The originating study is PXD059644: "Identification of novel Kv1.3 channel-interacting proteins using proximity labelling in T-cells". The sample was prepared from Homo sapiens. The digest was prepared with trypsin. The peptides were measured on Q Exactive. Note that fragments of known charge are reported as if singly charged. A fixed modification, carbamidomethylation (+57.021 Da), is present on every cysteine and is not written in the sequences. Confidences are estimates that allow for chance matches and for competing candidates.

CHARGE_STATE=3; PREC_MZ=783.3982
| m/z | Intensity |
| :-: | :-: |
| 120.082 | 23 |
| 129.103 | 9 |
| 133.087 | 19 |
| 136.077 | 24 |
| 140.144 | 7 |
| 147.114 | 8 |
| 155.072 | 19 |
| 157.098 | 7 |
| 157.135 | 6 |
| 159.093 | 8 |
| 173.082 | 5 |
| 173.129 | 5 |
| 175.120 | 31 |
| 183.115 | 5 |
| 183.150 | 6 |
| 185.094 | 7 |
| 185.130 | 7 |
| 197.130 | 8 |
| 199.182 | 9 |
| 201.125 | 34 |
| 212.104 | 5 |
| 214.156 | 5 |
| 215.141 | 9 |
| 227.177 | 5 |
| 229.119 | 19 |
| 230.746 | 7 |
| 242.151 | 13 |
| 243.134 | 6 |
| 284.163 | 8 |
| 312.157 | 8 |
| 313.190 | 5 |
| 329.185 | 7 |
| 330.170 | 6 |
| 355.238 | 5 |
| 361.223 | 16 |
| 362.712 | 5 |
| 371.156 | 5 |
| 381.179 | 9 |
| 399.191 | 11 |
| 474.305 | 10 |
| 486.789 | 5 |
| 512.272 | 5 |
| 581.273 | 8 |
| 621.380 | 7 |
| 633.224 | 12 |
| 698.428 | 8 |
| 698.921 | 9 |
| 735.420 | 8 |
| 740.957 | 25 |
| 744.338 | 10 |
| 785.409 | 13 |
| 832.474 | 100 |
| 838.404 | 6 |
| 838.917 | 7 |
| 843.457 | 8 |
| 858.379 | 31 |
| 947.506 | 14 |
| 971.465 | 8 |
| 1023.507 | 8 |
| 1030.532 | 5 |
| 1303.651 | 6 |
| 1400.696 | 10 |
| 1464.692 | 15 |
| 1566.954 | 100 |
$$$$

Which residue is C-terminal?
R, that is, arginine.

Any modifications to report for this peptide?
Yes: oxidation on M13.

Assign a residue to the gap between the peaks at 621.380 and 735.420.
The distance between the peaks is 114.040, which fits the residue mass of asparagine (N), 114.043.

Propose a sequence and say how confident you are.
DLTSIQLLPSGEM(+15.99)DPNFISVR - 0.99

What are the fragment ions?
120.082 is Imm-F; 175.120 is y1; 201.125 is a2; 229.119 is b2; 312.157 is b3-H2O; 329.185 is int. SIQ; 330.170 is b3; 355.238 is int. IQL; 361.223 is y3; 399.191 is b4-H2O; 474.305 is y4; 512.272 is b5-H2O; 621.380 is y5; 633.224 is int. PSGEM(+15.99)D; 735.420 is y6; 832.474 is y7; 947.506 is y8; 1400.696 is y13-CH4SO; 1464.692 is y13